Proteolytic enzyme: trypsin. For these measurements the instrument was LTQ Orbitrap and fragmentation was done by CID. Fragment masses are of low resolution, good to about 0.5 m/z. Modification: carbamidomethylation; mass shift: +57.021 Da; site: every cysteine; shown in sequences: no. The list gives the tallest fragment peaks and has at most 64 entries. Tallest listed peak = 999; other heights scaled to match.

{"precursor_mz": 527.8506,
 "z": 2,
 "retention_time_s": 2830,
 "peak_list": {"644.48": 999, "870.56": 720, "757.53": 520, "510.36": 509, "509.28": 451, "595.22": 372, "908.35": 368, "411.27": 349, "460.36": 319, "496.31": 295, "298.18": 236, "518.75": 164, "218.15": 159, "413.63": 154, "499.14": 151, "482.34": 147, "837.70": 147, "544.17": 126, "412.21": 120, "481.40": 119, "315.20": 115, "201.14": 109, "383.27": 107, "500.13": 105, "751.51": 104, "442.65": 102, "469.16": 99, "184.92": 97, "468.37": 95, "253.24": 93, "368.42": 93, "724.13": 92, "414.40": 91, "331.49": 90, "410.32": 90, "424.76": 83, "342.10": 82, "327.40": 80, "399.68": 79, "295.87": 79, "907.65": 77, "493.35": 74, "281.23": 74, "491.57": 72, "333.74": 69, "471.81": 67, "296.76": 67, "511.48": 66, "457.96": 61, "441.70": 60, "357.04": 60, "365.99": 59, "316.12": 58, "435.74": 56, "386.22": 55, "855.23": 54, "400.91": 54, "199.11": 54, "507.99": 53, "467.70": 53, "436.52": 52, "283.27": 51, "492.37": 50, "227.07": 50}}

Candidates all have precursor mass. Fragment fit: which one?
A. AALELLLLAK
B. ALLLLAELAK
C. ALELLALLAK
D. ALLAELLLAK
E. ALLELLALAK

Final answer: B, ALLLLAELAK.

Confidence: very strong, 98%
Peak annotations: y6 at 644.48 | y8 at 870.56 | y7 at 757.53 | b6 at 595.22 | b9 at 908.35 | b4 at 411.27 | y4 at 460.36 | b3 at 298.18 | p-H2O^2+ at 518.75 | y2 at 218.15 | b8 at 837.70 | b4 isotope at 412.21 | y2-NH3 at 201.14 | a4 at 383.27 | b2 at 184.92 | y8^2+ at 435.74